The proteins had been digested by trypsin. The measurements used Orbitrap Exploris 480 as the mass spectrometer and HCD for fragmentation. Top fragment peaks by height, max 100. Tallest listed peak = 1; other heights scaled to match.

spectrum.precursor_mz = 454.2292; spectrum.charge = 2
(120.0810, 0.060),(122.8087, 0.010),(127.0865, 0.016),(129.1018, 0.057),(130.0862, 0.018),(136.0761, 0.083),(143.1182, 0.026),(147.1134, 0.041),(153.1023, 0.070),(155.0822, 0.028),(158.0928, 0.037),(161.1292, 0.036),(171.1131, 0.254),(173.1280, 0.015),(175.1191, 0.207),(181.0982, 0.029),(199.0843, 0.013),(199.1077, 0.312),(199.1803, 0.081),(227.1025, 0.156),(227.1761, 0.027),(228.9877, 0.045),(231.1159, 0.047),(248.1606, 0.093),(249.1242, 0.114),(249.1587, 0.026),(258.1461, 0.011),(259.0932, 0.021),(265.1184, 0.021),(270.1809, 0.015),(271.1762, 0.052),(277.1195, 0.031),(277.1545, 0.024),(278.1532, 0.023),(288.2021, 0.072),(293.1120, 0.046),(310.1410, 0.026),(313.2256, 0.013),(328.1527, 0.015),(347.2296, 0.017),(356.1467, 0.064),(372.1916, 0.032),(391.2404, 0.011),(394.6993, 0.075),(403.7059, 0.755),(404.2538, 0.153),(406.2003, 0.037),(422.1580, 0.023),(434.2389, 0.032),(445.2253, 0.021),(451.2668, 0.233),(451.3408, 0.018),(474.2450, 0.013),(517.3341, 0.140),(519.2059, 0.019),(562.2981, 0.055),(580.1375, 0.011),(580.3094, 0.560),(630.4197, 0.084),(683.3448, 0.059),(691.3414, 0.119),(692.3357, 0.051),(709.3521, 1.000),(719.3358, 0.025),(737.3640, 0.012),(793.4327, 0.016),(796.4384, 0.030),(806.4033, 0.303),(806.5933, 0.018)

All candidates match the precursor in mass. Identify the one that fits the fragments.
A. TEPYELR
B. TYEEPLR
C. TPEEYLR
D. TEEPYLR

Option C.

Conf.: 99%
What each peak is: imm. Y = 136.08, y1-NH3 = 158.09, a2 = 171.11, y1 = 175.12, b2-H2O = 181.10, b2 = 199.11, int PE = 227.10, int YL-CO = 249.16, int EE = 259.09, int EY-CO = 265.12, y2-NH3 = 271.18, int YL = 277.15, y2 = 288.20, int EY = 293.11, b3-H2O = 310.14, b3 = 328.15, int PEE = 356.15, y6-H2O²⁺ = 394.70, y6²⁺ = 403.71, int EYL = 406.20, int EEY = 422.16, y3-NH3 = 434.24, prec-H2O²⁺ = 445.23, y3 = 451.27, int PEEY = 519.21, y4-H2O = 562.30, y4 = 580.31, y5-H2O = 691.34, y5 = 709.35, y6 = 806.40